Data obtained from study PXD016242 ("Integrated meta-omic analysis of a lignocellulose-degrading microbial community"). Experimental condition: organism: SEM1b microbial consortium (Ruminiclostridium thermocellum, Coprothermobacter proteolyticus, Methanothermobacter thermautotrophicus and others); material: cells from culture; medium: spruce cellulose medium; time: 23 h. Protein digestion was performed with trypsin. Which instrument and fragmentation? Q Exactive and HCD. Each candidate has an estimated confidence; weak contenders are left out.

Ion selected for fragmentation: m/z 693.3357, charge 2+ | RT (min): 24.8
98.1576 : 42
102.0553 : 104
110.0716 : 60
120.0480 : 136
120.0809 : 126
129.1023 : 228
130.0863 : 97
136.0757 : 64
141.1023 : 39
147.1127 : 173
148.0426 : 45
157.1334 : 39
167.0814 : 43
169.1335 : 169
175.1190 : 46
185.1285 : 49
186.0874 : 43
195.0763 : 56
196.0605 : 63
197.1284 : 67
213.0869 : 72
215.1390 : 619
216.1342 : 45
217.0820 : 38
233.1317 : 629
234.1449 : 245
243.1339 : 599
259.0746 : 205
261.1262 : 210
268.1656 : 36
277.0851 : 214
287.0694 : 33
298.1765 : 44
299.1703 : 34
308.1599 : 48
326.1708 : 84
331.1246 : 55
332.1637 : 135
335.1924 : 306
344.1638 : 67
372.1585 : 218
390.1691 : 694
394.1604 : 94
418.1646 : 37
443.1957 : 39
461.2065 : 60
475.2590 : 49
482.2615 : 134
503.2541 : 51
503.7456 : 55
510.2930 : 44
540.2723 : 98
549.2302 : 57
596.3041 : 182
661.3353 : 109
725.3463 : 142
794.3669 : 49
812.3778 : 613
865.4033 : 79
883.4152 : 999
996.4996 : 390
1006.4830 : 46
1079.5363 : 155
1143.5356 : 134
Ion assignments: y8 883.4152; b3 390.1691; int. M[Oxidation]I-28 233.1317; a2 215.1390; y7 812.3778; b2 243.1339; y9 996.4996; y3 335.1924; y2 234.1449; y1-18 129.1023; b3-18 372.1585; int. EM[Oxidation] 277.0851; int. M[Oxidation]I 261.1262; int. EM[Oxidation]-18 259.0746; y5 596.3041; y1 147.1127; y10-64 1079.5363; y6 725.3463; int. M[Oxidation]IA 332.1637; y4 482.2615; y10 1143.5356; imm(F) 120.0809; parent-64^2 661.3353; imm(E) 102.0553; y1-17 130.0863; b3-64 326.1708; y8-18 865.4033; int. EM[Oxidation]IA 461.2065; int. SEN 331.1246; b4 503.2541; y7-18 794.3669; int. IA 185.1285; a4 475.2590; y2-18 216.1342; b5-64 510.2930; int. IA-28 157.1334; int. SE 217.0820
Possible sequences:
  LEM[Oxidation]IASENFTSK, 0.99
Mods: oxidation on M3; Mass error: +1.7 ppm; Share of listed intensity explained: 84%; Bonds covered: 10 of 11; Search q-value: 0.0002; Organism: Tepidanaerobacter acetatoxydans; Measured neutral mass: 1384.657 Da; Order not shown by the fragments: L1-E2